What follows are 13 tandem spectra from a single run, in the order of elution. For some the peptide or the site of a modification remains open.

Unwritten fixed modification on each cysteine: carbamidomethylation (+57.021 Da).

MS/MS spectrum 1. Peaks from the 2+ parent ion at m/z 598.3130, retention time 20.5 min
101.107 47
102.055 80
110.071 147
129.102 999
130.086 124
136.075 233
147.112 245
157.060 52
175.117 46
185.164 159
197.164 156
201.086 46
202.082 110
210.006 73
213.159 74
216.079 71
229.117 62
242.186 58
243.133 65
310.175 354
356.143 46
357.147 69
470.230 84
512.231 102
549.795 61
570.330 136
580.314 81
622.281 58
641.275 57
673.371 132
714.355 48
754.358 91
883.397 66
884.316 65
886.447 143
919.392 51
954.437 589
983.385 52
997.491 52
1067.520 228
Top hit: unknown
Observed mass: 1194.611 Da

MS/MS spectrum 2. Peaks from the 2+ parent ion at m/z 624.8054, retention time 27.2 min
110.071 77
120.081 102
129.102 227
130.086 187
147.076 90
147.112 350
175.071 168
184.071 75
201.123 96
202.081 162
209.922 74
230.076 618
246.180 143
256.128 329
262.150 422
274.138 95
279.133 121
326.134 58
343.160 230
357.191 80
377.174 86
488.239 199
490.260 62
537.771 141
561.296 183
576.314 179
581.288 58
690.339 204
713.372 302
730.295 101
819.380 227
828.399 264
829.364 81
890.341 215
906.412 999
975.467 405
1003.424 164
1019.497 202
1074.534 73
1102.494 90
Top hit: SSVFDHGCIVK
Reliability: 0.99
Theoretical neutral mass: 1247.5969 Da; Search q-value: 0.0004; Observed mass: 1247.596 Da
Identified fragments:
975.467 → y8
147.112 → y1
256.128 → b3-18
713.372 → y6
828.399 → y7
129.102 → y1-18
890.341 → b8
488.239 → y8^2
130.086 → y1-17
576.314 → y5
175.071 → b2
1003.424 → b9
246.180 → y2
537.771 → y9^2
120.081 → Imm-F
274.138 → b3
1102.494 → b10
147.076 → a2
357.191 → y6^2
110.071 → Imm-H
1074.534 → y9
581.288 → y10^2

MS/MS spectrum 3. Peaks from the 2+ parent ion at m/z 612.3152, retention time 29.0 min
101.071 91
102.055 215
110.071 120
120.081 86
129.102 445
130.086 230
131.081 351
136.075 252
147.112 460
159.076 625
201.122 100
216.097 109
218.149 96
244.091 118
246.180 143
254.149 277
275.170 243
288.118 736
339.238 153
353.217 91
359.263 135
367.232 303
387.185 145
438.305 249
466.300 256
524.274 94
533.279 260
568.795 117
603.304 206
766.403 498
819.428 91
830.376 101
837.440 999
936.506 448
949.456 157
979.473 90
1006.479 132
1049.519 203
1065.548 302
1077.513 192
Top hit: SAEVAGAVIEGAK and a sodium ion in place of a proton (+21.982 Da), position not fixed by the fragments
Reliability: 0.90
Observed mass: 1222.616 Da
Identified fragments:
837.440 → y9
288.118 → b3
159.076 → b2
766.403 → y8
147.112 → y1
936.506 → y10
129.102 → y1-18
131.081 → a2
1065.548 → y11
533.279 → y11^2
275.170 → y3
130.086 → y1-17
102.055 → Imm-E
603.304 → p-18^2
1049.519 → a12
1077.513 → b12
949.456 → b10
387.185 → b4
1006.479 → b11
568.795 → y12^2
201.122 → y2-17
218.149 → y2
524.274 → y11-18^2
819.428 → y9-18

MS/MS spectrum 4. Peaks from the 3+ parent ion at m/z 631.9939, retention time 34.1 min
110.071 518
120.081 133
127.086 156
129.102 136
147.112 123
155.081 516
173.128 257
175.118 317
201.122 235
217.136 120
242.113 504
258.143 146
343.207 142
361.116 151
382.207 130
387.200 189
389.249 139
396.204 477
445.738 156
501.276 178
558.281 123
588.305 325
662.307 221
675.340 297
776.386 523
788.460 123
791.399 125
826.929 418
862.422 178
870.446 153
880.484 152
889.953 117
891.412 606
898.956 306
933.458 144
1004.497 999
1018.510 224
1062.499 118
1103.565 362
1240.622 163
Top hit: PGSPLTTHVLDTSSGTPAR
Reliability: 0.99
Theoretical neutral mass: 1892.9592 Da; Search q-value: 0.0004; Observed mass: 1892.960 Da
Identified fragments:
1004.497 → y10
891.412 → y9
776.386 → y8
110.071 → Imm-H
155.081 → b2
242.113 → b3
396.204 → b8^2
826.929 → y16^2
1103.565 → y11
588.305 → y6
175.118 → y1
898.956 → y18^2
675.340 → y7
387.200 → b8-18^2
501.276 → y5
1240.622 → y12
127.086 → a2
445.738 → b9^2
870.446 → y17^2
343.207 → y3
791.399 → b8
889.953 → y18-18^2

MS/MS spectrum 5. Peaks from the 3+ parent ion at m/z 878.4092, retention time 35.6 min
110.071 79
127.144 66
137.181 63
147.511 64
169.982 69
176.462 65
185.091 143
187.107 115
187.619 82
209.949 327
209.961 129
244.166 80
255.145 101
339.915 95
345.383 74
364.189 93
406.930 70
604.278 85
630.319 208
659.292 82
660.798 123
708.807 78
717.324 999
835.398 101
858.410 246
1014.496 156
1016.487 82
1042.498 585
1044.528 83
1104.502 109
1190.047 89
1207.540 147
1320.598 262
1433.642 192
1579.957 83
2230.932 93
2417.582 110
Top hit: no confident match
Observed mass: 2632.206 Da

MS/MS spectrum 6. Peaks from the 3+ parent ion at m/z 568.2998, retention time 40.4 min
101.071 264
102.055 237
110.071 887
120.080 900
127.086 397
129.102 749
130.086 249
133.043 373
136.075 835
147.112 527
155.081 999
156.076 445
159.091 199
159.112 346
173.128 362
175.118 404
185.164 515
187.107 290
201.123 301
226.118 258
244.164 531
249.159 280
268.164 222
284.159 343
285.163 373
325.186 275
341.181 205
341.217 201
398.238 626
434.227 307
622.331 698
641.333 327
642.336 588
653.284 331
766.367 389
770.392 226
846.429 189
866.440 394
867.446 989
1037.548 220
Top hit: VSLCPPHQILCPPGK
Reliability: 0.70
Observed mass: 1701.878 Da
Identified fragments:
110.071 → Imm-H
129.102 → y1-18
622.331 → y11^2
398.238 → y4
147.112 → y1
133.043 → Imm-C(cam)
159.112 → a2
284.159 → y3-17
187.107 → b2
101.071 → Imm-Q
130.086 → y1-17

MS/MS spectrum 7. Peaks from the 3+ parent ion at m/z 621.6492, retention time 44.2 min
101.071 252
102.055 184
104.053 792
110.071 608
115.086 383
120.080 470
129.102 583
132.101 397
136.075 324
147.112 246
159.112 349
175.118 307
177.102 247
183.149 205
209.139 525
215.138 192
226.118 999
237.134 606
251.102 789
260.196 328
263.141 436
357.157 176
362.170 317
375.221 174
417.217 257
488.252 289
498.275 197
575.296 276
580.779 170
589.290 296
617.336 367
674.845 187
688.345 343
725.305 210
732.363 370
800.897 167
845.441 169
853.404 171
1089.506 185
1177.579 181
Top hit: HVETEEKNPLPTPQML
Reliability: 0.99
Theoretical neutral mass: 1861.9244 Da; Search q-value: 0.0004; Observed mass: 1861.926 Da
Identified fragments:
104.053 → Imm-M
110.071 → Imm-H
237.134 → b2
209.139 → a2
263.141 → y2
132.101 → y1
688.345 → b12^2
488.252 → y4
101.071 → Imm-Q
725.305 → b6
102.055 → Imm-E
1177.579 → b10
357.157 → internal PQM
853.404 → b7
580.779 → b10-17^2
800.897 → b14^2

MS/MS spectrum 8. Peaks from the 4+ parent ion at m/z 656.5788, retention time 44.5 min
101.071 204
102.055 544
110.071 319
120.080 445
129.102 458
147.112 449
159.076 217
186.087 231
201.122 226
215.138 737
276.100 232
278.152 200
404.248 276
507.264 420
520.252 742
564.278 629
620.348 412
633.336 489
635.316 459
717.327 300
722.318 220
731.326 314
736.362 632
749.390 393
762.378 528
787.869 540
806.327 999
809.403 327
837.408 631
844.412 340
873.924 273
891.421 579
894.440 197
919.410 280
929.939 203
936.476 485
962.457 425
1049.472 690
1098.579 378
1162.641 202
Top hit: ANIYALEQEGCTHVVVTTACGSLK via the M+2 peak
Reliability: 0.90
Theoretical neutral mass: 2620.2625 Da; Observed mass: 2622.286 Da (M+2 peak)
Identified fragments:
736.362 → y7
837.408 → y8
564.278 → y5
102.055 → Imm-E
936.476 → y9
635.316 → y6
129.102 → y1-18
147.112 → y1
110.071 → Imm-H
404.248 → y4
186.087 → b2
101.071 → Imm-Q

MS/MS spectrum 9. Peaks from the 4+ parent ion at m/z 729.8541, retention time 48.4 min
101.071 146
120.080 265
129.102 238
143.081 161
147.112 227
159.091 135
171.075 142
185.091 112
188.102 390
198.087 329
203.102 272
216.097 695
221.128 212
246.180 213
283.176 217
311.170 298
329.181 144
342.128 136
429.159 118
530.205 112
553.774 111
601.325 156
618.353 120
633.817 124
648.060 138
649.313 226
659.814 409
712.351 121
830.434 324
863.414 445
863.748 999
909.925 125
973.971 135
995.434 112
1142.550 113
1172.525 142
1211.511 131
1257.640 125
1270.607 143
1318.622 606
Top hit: NTLPSDETIKQELQ[+0.9840]PDEFPDRSEVK
Reliability: 0.35
Alternatives: NTLPSDETIKQ[+0.9840]ELQPDEFPDRSEVK, probability 0.30; NTLPSDETIKQELQPDEFPDRSEVK via the M+1 peak, probability 0.20
Observed mass: 2915.387 Da
Identified fragments for the leading candidate:
863.748 → y22^3 iso1
216.097 → b2
1318.622 → y11
863.414 → y22^3
659.814 → y11^2
188.102 → a2
198.087 → b2-18
830.434 → y7
311.170 → b3-18
120.080 → Imm-F
129.102 → y1-18
147.112 → y1
649.313 → y16^3
246.180 → y2
601.325 → y5-17
101.071 → Imm-Q
329.181 → b3
342.128 → internal Q[+0.9840]PD
618.353 → y5
429.159 → internal PSDE
185.091 → internal PS
530.205 → internal PSDET
553.774 → y9^2

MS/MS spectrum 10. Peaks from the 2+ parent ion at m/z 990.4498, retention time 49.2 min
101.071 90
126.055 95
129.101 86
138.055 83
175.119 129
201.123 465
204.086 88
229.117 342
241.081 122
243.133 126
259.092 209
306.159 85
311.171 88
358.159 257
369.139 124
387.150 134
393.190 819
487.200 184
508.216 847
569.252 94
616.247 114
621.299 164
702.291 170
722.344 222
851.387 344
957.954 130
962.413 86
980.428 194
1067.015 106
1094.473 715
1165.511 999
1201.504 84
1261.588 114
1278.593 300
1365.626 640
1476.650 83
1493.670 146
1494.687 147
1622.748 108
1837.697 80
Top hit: DLEEQSLANEETIN[+0.9840]SMR
Reliability: 0.99
Theoretical neutral mass: 1978.8790 Da; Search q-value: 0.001; Observed mass: 1978.885 Da
Identified fragments:
1165.511 → y10
508.216 → y4
393.190 → y3
1094.473 → y9
1365.626 → y12
201.123 → a2
851.387 → y7
229.117 → b2
1278.593 → y11
358.159 → b3
722.344 → y6
259.092 → internal EE
980.428 → y8
487.200 → b4
702.291 → b6
621.299 → y5
1493.670 → y13
387.150 → internal EEQ
175.119 → y1
243.133 → internal LE
369.139 → internal EEQ-18
241.081 → internal EE-18
101.071 → Imm-Q
962.413 → y8-18
306.159 → y2
1476.650 → y13-17

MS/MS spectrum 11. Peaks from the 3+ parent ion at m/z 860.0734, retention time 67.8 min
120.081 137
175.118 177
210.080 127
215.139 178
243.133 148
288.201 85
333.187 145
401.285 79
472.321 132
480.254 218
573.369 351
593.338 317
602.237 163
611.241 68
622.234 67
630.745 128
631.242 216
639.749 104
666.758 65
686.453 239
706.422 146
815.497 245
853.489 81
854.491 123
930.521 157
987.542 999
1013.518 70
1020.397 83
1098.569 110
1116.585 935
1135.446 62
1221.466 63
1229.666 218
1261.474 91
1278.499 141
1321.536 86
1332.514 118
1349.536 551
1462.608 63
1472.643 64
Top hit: LFNHYDDDNSGAIEGDEITALLR
Reliability: 0.75
Observed mass: 2577.198 Da
Identified fragments:
987.542 → y9
1116.585 → y10
1349.536 → b12
573.369 → y5
815.497 → y7
686.453 → y6
1229.666 → y11
631.242 → b11-17^2
215.139 → internal IT
175.118 → y1
602.237 → b10-18^2
930.521 → y8
243.133 → internal IE
1278.499 → b11
120.081 → Imm-F
472.321 → y4
630.745 → b11-18^2
1332.514 → b12-17
1098.569 → y10-18
639.749 → b11^2
1261.474 → b11-17
1321.536 → a12
288.201 → y2
1020.397 → b8
401.285 → y3
611.241 → b10^2
666.758 → b12-17^2
1221.466 → b10
1462.608 → b13

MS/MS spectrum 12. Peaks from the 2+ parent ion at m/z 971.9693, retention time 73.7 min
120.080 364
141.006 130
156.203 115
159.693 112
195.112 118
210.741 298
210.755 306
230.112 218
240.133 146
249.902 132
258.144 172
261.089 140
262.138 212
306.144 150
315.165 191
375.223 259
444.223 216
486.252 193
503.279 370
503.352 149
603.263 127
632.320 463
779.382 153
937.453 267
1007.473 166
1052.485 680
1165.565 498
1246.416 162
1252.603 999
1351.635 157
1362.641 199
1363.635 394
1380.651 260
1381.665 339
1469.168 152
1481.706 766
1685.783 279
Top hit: GSIGFTQSLDSAFEQLDK
Reliability: 0.99
Theoretical neutral mass: 1941.9320 Da; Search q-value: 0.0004; Observed mass: 1941.924 Da
Identified fragments:
1252.603 → y11
1481.706 → y13
1052.485 → y9
1165.565 → y10
632.320 → y5
1363.635 → y12-17
503.279 → y4
120.080 → Imm-F
1381.665 → y12 iso1
1685.783 → y15
937.453 → y8
1380.651 → y12
375.223 → y3
230.112 → internal TQ
444.223 → b5-18
262.138 → y2
1362.641 → y12-18
486.252 → y4-17
315.165 → b4
258.144 → b3
779.382 → y6
306.144 → internal GFT
240.133 → b3-18

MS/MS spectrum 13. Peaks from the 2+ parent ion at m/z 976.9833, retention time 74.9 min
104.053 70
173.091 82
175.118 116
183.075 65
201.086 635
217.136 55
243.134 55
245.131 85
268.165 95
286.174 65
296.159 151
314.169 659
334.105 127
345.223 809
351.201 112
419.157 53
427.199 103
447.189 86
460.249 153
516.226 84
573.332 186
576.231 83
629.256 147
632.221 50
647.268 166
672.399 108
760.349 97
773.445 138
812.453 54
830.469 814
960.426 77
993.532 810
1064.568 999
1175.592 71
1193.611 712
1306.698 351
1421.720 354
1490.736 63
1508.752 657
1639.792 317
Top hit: EAIMSDLEAYGTVIDGLR
Reliability: 0.99
Theoretical neutral mass: 1951.9561 Da; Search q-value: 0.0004; Observed mass: 1951.952 Da
Identified fragments:
1064.568 → y10
830.469 → y8
993.532 → y9
345.223 → y3
1193.611 → y11
314.169 → b3
1508.752 → y14
201.086 → b2
1421.720 → y13
1306.698 → y12
1639.792 → y15
573.332 → y5
647.268 → b6
460.249 → y4
296.159 → b3-18
629.256 → b6-18
773.445 → y7
334.105 → internal MSD
175.118 → y1
672.399 → y6
427.199 → b4-18
760.349 → b7
447.189 → internal IMSD
245.131 → internal IM
173.091 → a2
960.426 → b9
1175.592 → y11-18
104.053 → Imm-M
286.174 → a3
183.075 → b2-18
1490.736 → y14-18
243.134 → internal LE
217.136 → internal IM-28
812.453 → y8-18

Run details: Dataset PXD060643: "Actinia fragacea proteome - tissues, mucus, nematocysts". The sample derives from Actinia fragacea. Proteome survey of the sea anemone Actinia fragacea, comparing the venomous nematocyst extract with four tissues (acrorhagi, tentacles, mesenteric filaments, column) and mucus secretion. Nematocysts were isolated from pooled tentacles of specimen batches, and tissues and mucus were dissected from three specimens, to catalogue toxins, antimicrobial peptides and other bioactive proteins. Experimental condition: extract: SDT buffer protein extract, trypsin digest. Protease: trypsin. These spectra were measured on Q Exactive HF.